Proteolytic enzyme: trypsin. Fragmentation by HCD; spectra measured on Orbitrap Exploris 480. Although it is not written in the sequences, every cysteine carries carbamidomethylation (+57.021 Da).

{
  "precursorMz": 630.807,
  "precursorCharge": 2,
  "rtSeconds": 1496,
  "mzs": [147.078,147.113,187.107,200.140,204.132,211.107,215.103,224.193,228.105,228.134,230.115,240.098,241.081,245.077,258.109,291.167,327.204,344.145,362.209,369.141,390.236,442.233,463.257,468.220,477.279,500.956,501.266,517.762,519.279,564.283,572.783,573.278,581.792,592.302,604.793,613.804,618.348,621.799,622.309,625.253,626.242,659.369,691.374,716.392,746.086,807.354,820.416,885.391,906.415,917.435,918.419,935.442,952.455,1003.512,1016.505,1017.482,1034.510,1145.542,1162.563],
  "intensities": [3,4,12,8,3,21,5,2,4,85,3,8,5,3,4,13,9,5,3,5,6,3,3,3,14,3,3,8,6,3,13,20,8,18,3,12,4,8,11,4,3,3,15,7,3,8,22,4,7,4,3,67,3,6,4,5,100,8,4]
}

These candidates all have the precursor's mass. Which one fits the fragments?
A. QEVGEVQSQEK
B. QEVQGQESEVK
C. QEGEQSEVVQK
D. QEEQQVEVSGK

Answer: D (QEEQQVEVSGK). Totals of matched b and y ions: 3 for A, 3 for B, 3 for C and 8 for D.

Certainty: 99%
Explained peaks: 147.113 y1, 204.132 y2, 291.167 y3, 390.236 y4, 519.279 y5, 618.348 y6, 1003.512 y9, 258.109 b2, 187.107 y2-17, 501.266 y5-18, 240.098 b2-18, 241.081 b2-17, 369.141 b3-18, 625.253 b5-18, 626.242 b5-17, 230.115 a2, 621.799 prec-18(2+)